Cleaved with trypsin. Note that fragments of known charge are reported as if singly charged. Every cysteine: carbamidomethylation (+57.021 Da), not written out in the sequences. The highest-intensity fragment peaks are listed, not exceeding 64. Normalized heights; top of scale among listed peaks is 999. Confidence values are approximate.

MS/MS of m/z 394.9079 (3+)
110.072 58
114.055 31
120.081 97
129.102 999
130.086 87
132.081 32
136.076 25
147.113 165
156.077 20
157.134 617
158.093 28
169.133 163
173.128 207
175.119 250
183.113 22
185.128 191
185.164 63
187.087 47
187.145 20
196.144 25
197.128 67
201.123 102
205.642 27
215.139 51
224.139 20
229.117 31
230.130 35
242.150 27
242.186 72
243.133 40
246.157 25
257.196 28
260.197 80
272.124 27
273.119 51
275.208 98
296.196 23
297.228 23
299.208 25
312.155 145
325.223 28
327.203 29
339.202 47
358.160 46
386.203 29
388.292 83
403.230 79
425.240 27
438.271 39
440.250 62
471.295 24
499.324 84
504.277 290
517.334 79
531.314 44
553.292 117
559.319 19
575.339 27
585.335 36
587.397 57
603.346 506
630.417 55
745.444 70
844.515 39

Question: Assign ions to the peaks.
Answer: 129.102 [y1-18] | 147.113 [y1] | 553.292 [b5] | 275.208 [y2] | 130.086 [y1-17] | 499.324 [y4-18] | 388.292 [y3] | 517.334 [y4] | 745.444 [y6] | 630.417 [y5] | 339.202 [b3] | 438.271 [b4] | 844.515 [y7] | 114.055 [b1] | 257.196 [y2-18] | 242.150 [b2] | 224.139 [b2-18]

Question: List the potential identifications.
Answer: (+42.01)-AKPVDLELKK
Match probability: 99%

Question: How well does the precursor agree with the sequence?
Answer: Calculated m/z 394.9079 implies an error of -0.1 ppm.

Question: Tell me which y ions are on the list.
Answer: y1, y2, y3, y4, y5, y6 and y7.

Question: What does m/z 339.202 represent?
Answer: It is b3 at m/z 339.202: the first 3 residues (AKP), charge 1+.